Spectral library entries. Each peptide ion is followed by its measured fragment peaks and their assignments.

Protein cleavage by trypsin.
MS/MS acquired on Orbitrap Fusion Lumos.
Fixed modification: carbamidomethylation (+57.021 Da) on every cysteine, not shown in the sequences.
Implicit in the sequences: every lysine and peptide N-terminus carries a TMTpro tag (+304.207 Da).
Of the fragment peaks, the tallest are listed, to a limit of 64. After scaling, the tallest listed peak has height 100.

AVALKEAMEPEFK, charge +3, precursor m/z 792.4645
226.822 (50)
232.176 (19)
305.214 (24) cleaved tag
348.257 (5) a(1)
376.251 (22) b(1)
388.287 (9)
438.253 (4)
447.326 (5) a(2)
451.319 (100) y(1)
475.319 (15) b(2)
532.377 (4)
539.736 (8)
546.359 (18) b(3)
546.874 (4)
548.374 (4)
548.742 (4)
564.403 (32)
598.390 (20) y(2)
610.896 (15) b(6)^2
632.419 (5)
646.413 (21) b(7)^2
659.441 (11) b(4)
663.472 (5)
664.350 (6)
689.417 (6)
711.934 (16) b(8)^2
774.502 (67)
776.455 (39) b(9)^2
786.794 (9) parent-NH3^3
824.482 (66) y(4)
889.501 (5) b(11)^2
890.007 (7) b(11)^2 iso1
933.616 (3)
935.510 (4) y(5)-H2O
951.034 (8) y(11)^2
953.529 (7) y(5)
1036.592 (6)
1053.568 (7)
1060.653 (6)
1072.602 (6)
1084.569 (8) y(6)
1096.480 (5)
1099.116 (5)
1099.624 (7)
1107.621 (17)
1108.125 (41)
1108.625 (82)
1132.691 (5)
1155.609 (7) y(7)
1209.557 (4)
1262.734 (6)
1263.733 (6)
1284.648 (5) y(8)
1285.644 (6) y(8) iso1
1364.796 (3)
1391.782 (10)
1392.767 (14)
1551.913 (7) b(9)
1619.889 (4)
1985.079 (4)
2053.088 (4)
2054.130 (5)
2055.106 (11)
2063.132 (4)
Confidence in the match: secure, 99%

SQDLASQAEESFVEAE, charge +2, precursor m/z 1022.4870
120.081 (12) imm. F
148.060 (9) y(1)
183.076 (6)
201.087 (12) y(2)-H2O
216.097 (9) internal SQ
219.097 (9) y(2)
219.149 (5) internal FV-CO
226.825 (35)
229.118 (8) internal DL
235.108 (9) internal SF
247.144 (7) internal FV
259.092 (7) internal EE
287.135 (7) internal ASQ
310.103 (7)
312.119 (5)
328.114 (7)
329.145 (7) internal QAE
330.129 (12) y(3)-H2O
374.711 (29)
399.150 (12)
402.224 (5)
410.229 (57)
416.176 (9) internal SQAE
444.740 (13)
453.746 (17)
462.260 (6)
508.768 (21)
517.774 (12)
520.304 (8) b(2)
544.288 (10)
545.220 (5)
553.293 (83)
600.298 (4)
608.809 (8)
617.816 (10)
635.331 (46) b(3)
645.326 (6)
659.838 (8)
673.836 (20)
695.358 (11)
709.355 (25)
738.387 (22)
748.415 (53) b(4)
765.899 (16)
802.384 (8)
819.452 (100) b(5)
822.441 (6)
888.475 (10) b(6)-H2O
892.487 (6)
906.484 (39) b(6)
923.499 (5)
963.520 (7)
1006.549 (5) a(7)
1016.531 (17) b(7)-H2O
1025.499 (6)
1034.542 (47) b(7)
1096.541 (6)
1105.580 (36) b(8)
1160.539 (6)
1195.605 (8)
1234.622 (20) b(9)
1363.663 (11) b(10)
1432.681 (14) b(11)-H2O
1450.693 (9) b(11)
Confidence in the match: secure, 99%

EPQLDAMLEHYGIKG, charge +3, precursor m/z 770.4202
110.071 (45) imm. H
221.103 (4)
226.118 (8) internal PQ
226.821 (45)
232.176 (8)
267.108 (9) internal EH
273.133 (8) internal HY-CO
300.154 (4) internal LDA
301.128 (8) internal HY
305.213 (12) cleaved tag
330.187 (17)
339.201 (5) internal PQL
386.729 (12)
388.287 (8)
406.261 (10) a(1)
434.255 (91) b(1)
444.242 (49)
454.228 (25) internal PQLD
479.760 (51)
489.786 (33) y(6)^2
508.340 (49) y(2)
525.265 (10) internal PQLDA
531.308 (4) b(2)
545.280 (8)
582.267 (4)
603.414 (7) y(3)-H2O
610.846 (4) y(8)^2
621.423 (16) y(3)
656.304 (5) internal PQLDAM
659.366 (36) b(3)
677.443 (4)
678.444 (100) y(4)
711.887 (12) y(10)^2
720.876 (10)
734.872 (29) b(10)^2
745.407 (6)
766.474 (6) internal YGIK
772.451 (13) b(4)
802.401 (6)
816.403 (16) b(11)^2
819.429 (6)
841.506 (77) y(5)
844.913 (15) b(12)^2
887.475 (45) b(5)
898.430 (6)
901.459 (5) b(13)^2
938.498 (29) y(14)^2
958.513 (51) b(6)
978.564 (37) y(6)
1061.555 (5) a(7)
1066.546 (7)
1074.553 (6)
1075.053 (24)
1089.553 (40) b(7)
1107.606 (15) y(7)
1202.637 (20) b(8)
1220.693 (10) y(8)
1309.603 (4)
1331.677 (53) b(9)
1351.738 (4) y(9)
1368.658 (4)
1716.859 (7)
1988.965 (6)
1990.973 (5)
Confidence in the match: secure, 99%